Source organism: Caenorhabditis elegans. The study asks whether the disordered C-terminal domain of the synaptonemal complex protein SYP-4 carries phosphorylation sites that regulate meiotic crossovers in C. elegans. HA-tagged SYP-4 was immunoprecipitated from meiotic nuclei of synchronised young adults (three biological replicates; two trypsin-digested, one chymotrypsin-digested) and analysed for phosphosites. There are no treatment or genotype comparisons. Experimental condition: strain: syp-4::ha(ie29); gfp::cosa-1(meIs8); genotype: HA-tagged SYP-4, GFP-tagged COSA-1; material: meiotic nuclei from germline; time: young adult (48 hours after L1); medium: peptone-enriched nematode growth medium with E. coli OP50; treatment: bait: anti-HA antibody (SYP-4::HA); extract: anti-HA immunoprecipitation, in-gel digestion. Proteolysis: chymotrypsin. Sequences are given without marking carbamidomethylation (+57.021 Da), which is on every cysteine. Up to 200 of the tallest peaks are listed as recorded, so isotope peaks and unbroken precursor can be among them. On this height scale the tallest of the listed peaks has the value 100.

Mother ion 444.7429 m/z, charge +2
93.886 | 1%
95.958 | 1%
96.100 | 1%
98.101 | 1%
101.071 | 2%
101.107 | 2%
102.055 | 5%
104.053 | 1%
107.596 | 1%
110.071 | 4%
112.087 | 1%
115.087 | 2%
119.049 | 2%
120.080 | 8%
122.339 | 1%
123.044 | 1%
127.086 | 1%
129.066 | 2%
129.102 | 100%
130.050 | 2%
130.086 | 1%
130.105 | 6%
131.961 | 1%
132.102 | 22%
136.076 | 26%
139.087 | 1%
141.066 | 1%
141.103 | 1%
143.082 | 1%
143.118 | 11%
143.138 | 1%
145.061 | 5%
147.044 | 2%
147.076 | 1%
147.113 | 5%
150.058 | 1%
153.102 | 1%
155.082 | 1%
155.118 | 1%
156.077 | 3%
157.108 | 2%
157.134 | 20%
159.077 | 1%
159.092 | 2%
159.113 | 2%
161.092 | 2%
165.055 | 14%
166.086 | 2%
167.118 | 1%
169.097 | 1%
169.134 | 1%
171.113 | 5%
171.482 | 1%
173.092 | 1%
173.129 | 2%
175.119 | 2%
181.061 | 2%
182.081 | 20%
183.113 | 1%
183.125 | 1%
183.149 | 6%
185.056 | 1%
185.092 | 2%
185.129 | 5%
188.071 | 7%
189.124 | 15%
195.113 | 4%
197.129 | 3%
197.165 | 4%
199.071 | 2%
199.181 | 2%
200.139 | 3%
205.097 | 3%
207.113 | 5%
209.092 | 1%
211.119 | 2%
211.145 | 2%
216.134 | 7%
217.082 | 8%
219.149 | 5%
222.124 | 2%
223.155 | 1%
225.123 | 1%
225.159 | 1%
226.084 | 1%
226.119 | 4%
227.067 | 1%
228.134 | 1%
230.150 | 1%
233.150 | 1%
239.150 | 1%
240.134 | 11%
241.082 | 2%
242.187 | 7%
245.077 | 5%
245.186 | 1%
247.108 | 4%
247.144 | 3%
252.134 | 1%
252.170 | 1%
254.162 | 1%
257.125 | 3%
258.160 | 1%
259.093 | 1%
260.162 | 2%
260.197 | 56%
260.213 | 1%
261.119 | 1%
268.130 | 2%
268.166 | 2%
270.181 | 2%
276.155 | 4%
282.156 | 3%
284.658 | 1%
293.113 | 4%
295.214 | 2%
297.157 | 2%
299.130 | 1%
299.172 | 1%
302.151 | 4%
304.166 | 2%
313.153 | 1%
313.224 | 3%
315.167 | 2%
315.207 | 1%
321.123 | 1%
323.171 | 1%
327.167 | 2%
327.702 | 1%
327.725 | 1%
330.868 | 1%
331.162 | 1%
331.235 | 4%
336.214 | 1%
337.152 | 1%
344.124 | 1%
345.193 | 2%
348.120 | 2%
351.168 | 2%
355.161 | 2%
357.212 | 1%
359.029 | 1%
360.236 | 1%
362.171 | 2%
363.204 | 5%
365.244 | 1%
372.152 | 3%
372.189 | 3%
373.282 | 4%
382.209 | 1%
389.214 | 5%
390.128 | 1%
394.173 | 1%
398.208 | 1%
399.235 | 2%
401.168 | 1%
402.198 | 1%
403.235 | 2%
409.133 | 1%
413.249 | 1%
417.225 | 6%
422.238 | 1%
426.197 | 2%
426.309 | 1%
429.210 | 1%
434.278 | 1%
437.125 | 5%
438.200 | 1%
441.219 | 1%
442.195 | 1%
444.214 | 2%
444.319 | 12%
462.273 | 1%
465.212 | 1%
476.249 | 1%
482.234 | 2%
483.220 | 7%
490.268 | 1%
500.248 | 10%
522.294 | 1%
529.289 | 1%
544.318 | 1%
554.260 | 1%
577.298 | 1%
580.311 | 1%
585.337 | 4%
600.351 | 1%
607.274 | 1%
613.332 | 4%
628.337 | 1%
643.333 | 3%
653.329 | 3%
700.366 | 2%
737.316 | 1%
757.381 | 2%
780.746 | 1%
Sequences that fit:
#1 KDAGQISGL, probability 99%
Modified residues: none
Precursor mass error: +0.0 ppm
Intensity explained: 14%
Backbone bonds with an ion: 6 of 8
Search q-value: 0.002
Source protein: Heat shock protein hsp-6 (hsp-6, P11141)
Position in protein: 184-192
Peptide ends: one end was not made by the enzyme
Stretches of unproven order: K1-A3
Matched peaks:
132.102	y1
189.124	y2
276.155	y3
315.167	b3
372.189	b4
500.248	b5
613.332	b6
700.366	b7
757.381	b8
171.113	y2-H2O
628.337	y7-NH3
226.119	b2-H2O
297.157	b3-H2O
355.161	b4-NH3
482.234	b5-H2O
483.220	b5-NH3
101.107	a1
216.134	a2
585.337	a6
101.071	Imm-Q